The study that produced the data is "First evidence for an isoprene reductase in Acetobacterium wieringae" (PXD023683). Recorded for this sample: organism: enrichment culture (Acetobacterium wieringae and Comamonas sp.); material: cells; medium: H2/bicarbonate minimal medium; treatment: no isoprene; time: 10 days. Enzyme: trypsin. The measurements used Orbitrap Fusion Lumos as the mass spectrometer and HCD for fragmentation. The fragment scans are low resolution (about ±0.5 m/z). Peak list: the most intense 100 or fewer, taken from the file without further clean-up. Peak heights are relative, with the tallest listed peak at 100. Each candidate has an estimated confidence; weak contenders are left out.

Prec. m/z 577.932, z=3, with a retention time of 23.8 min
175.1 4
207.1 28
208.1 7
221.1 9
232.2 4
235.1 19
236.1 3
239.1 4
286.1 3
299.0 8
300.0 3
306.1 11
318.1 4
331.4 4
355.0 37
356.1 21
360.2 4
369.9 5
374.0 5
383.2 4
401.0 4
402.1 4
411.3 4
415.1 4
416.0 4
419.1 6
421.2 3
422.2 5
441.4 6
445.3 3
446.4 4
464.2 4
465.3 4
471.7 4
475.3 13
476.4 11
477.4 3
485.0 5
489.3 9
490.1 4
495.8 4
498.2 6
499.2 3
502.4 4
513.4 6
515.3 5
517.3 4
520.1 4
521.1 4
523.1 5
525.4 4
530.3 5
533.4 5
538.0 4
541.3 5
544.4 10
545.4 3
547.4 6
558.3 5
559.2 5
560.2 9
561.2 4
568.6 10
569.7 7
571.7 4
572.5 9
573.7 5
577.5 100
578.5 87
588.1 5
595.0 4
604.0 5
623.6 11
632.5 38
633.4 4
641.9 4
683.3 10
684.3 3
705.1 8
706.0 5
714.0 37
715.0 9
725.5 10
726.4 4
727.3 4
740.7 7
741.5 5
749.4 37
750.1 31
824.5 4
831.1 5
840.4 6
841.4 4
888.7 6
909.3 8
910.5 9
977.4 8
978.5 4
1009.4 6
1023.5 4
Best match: AYAYGTQHDHLGGEGR
Match probability: 0.99
Modifications: none | Chemical formula: C74H106N24O25 | Monoisotopic mass: 1730.7761 Da | Explained intensity: 24% | Precursor neutral mass: 1730.774 Da | Residues the ladder does not order: T6-Q7, D9-L11, G12-E14
Interpreted peaks: 632.5 (y12^2); 749.4 (y14^2); 714.0 (y13^2); 207.1 (a2); 235.1 (b2); 475.3 (y5); 306.1 (b3); 489.3 (y9^2); 977.4 (y9); 840.4 (y8); 604.0 (y11^2); 831.1 (y15^2); 232.2 (y2); 978.5 (y9 13C); 175.1 (y1)